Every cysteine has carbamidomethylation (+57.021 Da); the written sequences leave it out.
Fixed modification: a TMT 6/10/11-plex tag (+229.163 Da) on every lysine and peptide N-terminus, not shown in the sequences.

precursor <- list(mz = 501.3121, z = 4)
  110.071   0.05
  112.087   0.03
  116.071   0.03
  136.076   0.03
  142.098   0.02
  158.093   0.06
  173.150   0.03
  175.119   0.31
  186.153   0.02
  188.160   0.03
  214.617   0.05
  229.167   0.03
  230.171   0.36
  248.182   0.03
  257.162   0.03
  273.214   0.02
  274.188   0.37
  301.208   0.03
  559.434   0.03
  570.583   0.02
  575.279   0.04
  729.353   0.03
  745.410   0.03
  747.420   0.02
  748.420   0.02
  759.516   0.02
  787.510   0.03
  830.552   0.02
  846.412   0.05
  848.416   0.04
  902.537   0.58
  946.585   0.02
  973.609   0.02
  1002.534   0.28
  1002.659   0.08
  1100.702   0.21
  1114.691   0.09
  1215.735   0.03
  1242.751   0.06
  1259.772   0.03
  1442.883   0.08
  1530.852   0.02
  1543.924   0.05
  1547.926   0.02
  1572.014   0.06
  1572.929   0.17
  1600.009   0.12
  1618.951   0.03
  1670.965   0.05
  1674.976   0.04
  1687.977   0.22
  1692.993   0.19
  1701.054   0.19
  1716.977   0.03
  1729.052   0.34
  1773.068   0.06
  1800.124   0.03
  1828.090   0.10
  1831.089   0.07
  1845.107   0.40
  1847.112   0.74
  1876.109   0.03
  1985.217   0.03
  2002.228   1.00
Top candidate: AKEDVLQKEVR
How sure: 0.99
Formula: C80[13C]12H159N20[15N]3O25; Calculated monoisotopic mass: 2001.2191 Da; Precursor error: +0.1 ppm; Explained intensity: 54%; Bond coverage: 8 of 10; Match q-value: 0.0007; Protein match: Utrophin (UTRN, P46939); Residues: 1171-1181; Organism: Homo sapiens; Precursor neutral mass: 2001.219 Da; Residues the ladder does not order: K2-E3, V5-L6
Ion assignments:
  110.071   0.05 "none"
  112.087   0.03 "R-NH3 immonium"
  116.071   0.03 "none"
  136.076   0.03 "none"
  142.098   0.02 "none"
  158.093   0.06 "y1-NH3"
  173.150   0.03 "none"
  175.119   0.31 "y1"
  186.153   0.02 "none"
  188.160   0.03 "none"
  214.617   0.05 "none"
  229.167   0.03 "none"
  230.171   0.36 "whole tag"
  248.182   0.03 "none"
  257.162   0.03 "y2-NH3"
  273.214   0.02 "a1"
  274.188   0.37 "y2"
  301.208   0.03 "b1"
  559.434   0.03 "none"
  570.583   0.02 "none"
  575.279   0.04 "none"
  729.353   0.03 "none"
  745.410   0.03 "none"
  747.420   0.02 "none"
  748.420   0.02 "none"
  759.516   0.02 "a3"
  787.510   0.03 "b3"
  830.552   0.02 "none"
  846.412   0.05 "none"
  848.416   0.04 "none"
  902.537   0.58 "b4"
  946.585   0.02 "none"
  973.609   0.02 "none"
  1002.534   0.28 "none"
  1002.659   0.08 "none"
  1100.702   0.21 "y7"
  1114.691   0.09 "b6"
  1215.735   0.03 "y8"
  1242.751   0.06 "b7"
  1259.772   0.03 "none"
  1442.883   0.08 "none"
  1530.852   0.02 "none"
  1543.924   0.05 "none"
  1547.926   0.02 "none"
  1572.014   0.06 "a8"
  1572.929   0.17 "none"
  1600.009   0.12 "b8"
  1618.951   0.03 "none"
  1670.965   0.05 "none"
  1674.976   0.04 "none"
  1687.977   0.22 "none"
  1692.993   0.19 "none"
  1701.054   0.19 "a9"
  1716.977   0.03 "none"
  1729.052   0.34 "b9"
  1773.068   0.06 "none"
  1800.124   0.03 "none"
  1828.090   0.10 "none"
  1831.089   0.07 "none"
  1845.107   0.40 "none"
  1847.112   0.74 "none"
  1876.109   0.03 "none"
  1985.217   0.03 "none"
  2002.228   1.00 "prec"

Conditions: The sample under study is from Homo sapiens. Proteins were digested with trypsin. The peptides were measured on Q Exactive HF-X. Where isotope peaks gave a fragment's charge, it was converted to its singly charged m/z.